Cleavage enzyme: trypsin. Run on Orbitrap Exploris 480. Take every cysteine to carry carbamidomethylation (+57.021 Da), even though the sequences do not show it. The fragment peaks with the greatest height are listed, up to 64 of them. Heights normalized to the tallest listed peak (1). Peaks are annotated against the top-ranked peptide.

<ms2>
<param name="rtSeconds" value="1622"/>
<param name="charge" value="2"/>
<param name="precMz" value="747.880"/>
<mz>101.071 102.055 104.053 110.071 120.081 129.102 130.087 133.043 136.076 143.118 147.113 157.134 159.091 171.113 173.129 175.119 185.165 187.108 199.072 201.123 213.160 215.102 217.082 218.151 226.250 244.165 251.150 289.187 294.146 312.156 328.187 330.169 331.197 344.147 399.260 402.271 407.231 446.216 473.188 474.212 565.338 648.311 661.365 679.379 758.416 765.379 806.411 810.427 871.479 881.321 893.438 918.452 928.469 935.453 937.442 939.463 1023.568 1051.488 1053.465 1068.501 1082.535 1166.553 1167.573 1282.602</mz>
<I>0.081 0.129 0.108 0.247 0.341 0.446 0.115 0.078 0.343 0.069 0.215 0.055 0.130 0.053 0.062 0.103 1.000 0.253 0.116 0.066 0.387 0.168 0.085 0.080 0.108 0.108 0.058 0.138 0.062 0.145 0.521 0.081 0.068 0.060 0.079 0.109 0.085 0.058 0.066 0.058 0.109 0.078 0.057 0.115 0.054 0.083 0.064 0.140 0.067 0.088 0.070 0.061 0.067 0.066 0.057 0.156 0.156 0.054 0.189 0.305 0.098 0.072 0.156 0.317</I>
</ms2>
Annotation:
| m/z | ion |
|---|---|
| 147.113 | y1 +K |
| 218.151 | y2 +A |
| 289.187 | y3 +A |
| 402.271 | y4 +L |
| 565.338 | y5 +Y |
| 679.379 | y6 +N |
| 810.427 | y7 +M |
| 939.463 | y8 +E |
| 1068.501 | y9 +E |
| 1167.573 | y10 +V |
| 1282.602 | y11 +D |
| 213.160 | b2 +LV |
| 328.187 | b3 +D |
| 129.102 | y1-H2O |
| 130.087 | y1-NH3 |
| 201.123 | y2-NH3 |
| 1051.488 | y9-NH3 |
| 185.165 | a2 |
| 187.108 | int(VD-CO) |
| 215.102 | int(VD) |
| 344.147 | int(DVE) |
| 473.188 | int(DVEE) |
| 102.055 | imm(E) |
| 104.053 | imm(M) |
| 136.076 | imm(Y) |
Hits:
1. LVDVEEMNYLAAK | secure
Modifications: none | Chemical formula: C66H107N15O22S | Calculated monoisotopic mass: 1493.7436 Da | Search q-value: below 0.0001
Apparently also in the isolation window: KADAVTLDGGMVFEAGRDPYK [z=3] - y3 407.231, y7 806.411, b10 928.469, y8 935.453, y9 1082.535